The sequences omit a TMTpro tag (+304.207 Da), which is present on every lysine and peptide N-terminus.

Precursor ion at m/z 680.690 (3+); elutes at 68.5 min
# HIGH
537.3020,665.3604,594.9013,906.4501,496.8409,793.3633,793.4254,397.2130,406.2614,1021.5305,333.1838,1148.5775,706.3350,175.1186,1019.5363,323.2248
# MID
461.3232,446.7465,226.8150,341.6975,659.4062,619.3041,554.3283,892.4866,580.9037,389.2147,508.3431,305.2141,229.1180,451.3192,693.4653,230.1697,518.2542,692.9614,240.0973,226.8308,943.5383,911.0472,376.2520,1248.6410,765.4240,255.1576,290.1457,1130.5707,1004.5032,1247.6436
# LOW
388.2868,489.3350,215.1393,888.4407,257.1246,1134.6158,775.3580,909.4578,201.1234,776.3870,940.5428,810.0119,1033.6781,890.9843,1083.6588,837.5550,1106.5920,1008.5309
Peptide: TMQQVEILSSTEVDR (99%)
Calculated monoisotopic mass: 2039.0530 Da
Intensity explained: 56%
Bonds covered: 14 of 14
Source protein: Thiamine ABC transporter (thiB, Q6MQ87)
Position in protein: 318-332
Neutral mass: 2039.048 Da
Residues the ladder does not order: none
Matched peaks: 175.12 -> y1, 201.12 -> int LS, 229.12 -> int VE, 257.12 -> int QQ, 290.15 -> y2, 305.21 -> intact tag, 389.21 -> y3, 406.26 -> b1, 518.25 -> y4, 537.30 -> b2, 619.30 -> y5, 665.36 -> b3, 706.34 -> y6, 765.42 -> a4, 775.36 -> y7-H2O, 776.39 -> b4-NH3, 793.36 -> y7, 793.43 -> b4, 888.44 -> y8-H2O, 892.49 -> b5, 906.45 -> y8, 1004.50 -> b6-NH3, 1019.54 -> y9, 1021.53 -> b6, 1130.57 -> y10-H2O, 1134.62 -> b7, 1148.58 -> y10, 1247.64 -> y11, 1248.64 -> y11 iso1

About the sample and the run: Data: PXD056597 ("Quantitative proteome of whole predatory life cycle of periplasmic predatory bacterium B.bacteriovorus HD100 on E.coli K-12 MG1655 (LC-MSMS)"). Organism of origin: Bdellovibrio bacteriovorus HD100. Experimental condition: strain: HD100 and K-12 MG1655; material: cell pellet; genotype: wild type; medium: Ca/HEPES buffer. enzyme=trypsin. The peptides were measured on Orbitrap Fusion Lumos.